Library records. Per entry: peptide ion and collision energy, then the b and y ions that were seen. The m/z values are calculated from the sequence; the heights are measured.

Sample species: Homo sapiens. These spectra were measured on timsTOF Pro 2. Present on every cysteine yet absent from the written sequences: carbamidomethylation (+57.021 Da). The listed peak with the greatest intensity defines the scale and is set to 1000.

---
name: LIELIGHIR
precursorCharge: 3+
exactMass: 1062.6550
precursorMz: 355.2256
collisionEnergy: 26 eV
peak_list:
  288.203: 416  # y2
  298.187: 873  # y5^2
  425.262: 362  # y3
  445.279: 60  # b8^2
  482.283: 725  # y4
  595.367: 1000  # y5
  708.452: 443  # y6
  837.494: 208  # y7

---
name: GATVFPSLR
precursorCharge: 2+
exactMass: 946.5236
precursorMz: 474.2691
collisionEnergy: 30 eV
peak_list:
  375.235: 111  # y3
  472.288: 170  # y4
  573.303: 154  # b6
  619.356: 1000  # y5
  718.425: 181  # y6
  819.472: 127  # y7

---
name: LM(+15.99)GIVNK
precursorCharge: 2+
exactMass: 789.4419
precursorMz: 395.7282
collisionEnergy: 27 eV
peak_list:
  261.156: 131  # y2
  360.224: 63  # y3
  530.301: 1000  # b5
  530.330: 14  # y5
  677.365: 724  # y6

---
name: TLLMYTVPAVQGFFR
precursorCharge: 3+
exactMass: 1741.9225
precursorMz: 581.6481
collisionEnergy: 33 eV
peak_list:
  461.251: 879  # y8^2
  526.277: 1000  # y4
  622.327: 405  # b5
  654.336: 629  # y5
  753.404: 664  # y6
  824.441: 448  # y7
  921.494: 379  # y8

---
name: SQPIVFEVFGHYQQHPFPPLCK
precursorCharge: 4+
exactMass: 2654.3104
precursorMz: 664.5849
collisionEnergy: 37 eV
peak_list:
  216.098: 138  # b2
  307.143: 162  # y2
  381.204: 116  # y6^2
  517.280: 126  # y4
  614.333: 1000  # y5
  707.850: 123  # y11^2
  761.401: 110  # y6
  776.380: 212  # y12^2
  801.414: 134  # b7
  804.891: 230  # y13^2
  858.454: 220  # y7
  878.425: 173  # y14^2
  899.439: 99  # b15^2
  927.959: 86  # y15^2
  947.965: 31  # b16^2
  992.480: 151  # y16^2
  995.513: 31  # y8
  1066.015: 57  # y17^2
  1115.549: 167  # y18^2
  1123.572: 86  # y9
  1172.091: 60  # y19^2
  1251.630: 118  # y10
  1414.694: 82  # y11